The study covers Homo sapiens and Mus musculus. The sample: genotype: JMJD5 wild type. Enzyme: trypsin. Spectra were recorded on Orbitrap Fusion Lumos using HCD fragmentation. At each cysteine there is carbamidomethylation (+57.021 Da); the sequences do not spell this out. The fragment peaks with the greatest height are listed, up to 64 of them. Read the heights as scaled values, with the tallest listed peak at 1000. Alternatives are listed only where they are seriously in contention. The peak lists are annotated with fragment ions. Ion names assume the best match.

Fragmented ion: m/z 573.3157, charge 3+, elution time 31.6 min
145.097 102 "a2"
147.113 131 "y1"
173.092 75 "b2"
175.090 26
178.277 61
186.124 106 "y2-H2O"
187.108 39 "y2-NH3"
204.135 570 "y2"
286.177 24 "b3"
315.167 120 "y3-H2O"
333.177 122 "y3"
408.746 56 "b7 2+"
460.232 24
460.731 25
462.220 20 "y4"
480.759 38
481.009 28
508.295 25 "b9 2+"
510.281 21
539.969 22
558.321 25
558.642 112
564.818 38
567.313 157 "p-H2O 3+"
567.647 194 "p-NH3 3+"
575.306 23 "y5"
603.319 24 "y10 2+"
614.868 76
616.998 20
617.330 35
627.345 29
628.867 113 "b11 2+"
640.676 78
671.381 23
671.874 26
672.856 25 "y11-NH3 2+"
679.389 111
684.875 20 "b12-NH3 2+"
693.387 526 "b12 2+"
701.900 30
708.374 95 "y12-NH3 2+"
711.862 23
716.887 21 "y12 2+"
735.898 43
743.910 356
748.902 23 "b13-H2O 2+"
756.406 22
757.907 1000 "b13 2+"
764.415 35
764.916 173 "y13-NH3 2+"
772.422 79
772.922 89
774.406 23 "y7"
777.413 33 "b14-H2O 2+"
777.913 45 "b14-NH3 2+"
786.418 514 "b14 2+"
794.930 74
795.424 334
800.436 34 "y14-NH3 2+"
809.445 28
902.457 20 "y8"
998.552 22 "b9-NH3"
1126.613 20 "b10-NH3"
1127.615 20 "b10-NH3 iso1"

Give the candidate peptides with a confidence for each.
1) TALARFRQAQLEEGK (near certain)

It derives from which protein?
Pre-mRNA-splicing factor ISY1 homolog (ISY1, Q9ULR0, Homo sapiens), residues 10 to 24 (shared; other genes: 2).

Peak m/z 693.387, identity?
m/z 693.387 represents b12 2+, namely the first 12 residues (TALARFRQAQLE), charge 2+.